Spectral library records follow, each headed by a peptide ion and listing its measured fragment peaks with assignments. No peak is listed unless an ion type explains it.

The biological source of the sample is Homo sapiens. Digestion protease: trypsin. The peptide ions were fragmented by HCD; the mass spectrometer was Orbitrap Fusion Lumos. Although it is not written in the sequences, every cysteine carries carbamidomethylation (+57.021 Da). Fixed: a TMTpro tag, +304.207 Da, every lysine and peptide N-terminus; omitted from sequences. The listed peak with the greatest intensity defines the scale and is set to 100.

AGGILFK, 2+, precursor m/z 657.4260
305.215   28 [tag ion]
405.279   16 [a2]
433.273   70 [b2]
451.320   60 [y1]
490.295   45 [b3]
575.384   38 [a4]
598.389   99 [y2]
603.379   100 [b4]
648.422   5 [precursor-H2O++]
648.913   12 [precursor-NH3++]
688.469   7 [a5]
711.473   74 [y3]
716.463   90 [b5]
824.556   13 [y4]
835.537   8 [a6]
863.531   52 [b6]
881.578   69 [y5]
ID confidence: near certain, 98%

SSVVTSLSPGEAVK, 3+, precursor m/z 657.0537
155.081   7 [int(PG)]
201.124   6 [int(VT)]
242.113   7 [int(SPG)]
284.124   23 [int(PGE)]
288.155   6 [int(VTS)]
355.161   30 [int(PGEA)]
392.246   9 [b1]
443.770   6 [y6-H2O++]
451.320   100 [y1]
452.775   38 [y6++]
454.230   7 [int(PGEAV)]
479.278   9 [b2]
550.388   57 [y2]
578.347   63 [b3]
621.426   42 [y3]
677.415   44 [b4]
750.468   13 [y4]
760.450   13 [b5-H2O]
778.462   23 [b5]
807.489   30 [y5]
847.484   51 [b6-H2O]
865.495   31 [b6]
904.542   80 [y6]
950.582   6 [a7]
960.569   19 [b7-H2O]
978.578   17 [b7]
991.573   19 [y7]
1047.600   15 [b8-H2O]
1065.610   42 [b8]
ID confidence: near certain, 99%

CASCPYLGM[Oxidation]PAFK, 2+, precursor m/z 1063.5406
305.214   21 [tag ion]
451.320   56 [y1]
465.245   32 [b1]
536.283   22 [b2]
598.388   30 [y2]
623.315   24 [b3]
755.350   27 [a4]
766.478   100 [y4]
783.345   52 [b4]
849.515   16 [y5-CH4SO]
906.537   38 [y6-CH4SO]
1015.465   13 [a6]
1016.469   13 [a6 isotope]
1019.622   13 [y7-CH4SO]
1020.623   13 [y7-CH4SO isotope]
1031.539   17 [precursor-CH4SO++]
1032.042   35 [precursor-CH4SO++ isotope]
1043.461   31 [b6]
1128.551   9 [a7]
1156.544   20 [b7]
1157.546   26 [b7 isotope]
1213.567   19 [b8]
1279.737   18 [y9-CH4SO]
ID confidence: near certain, 99%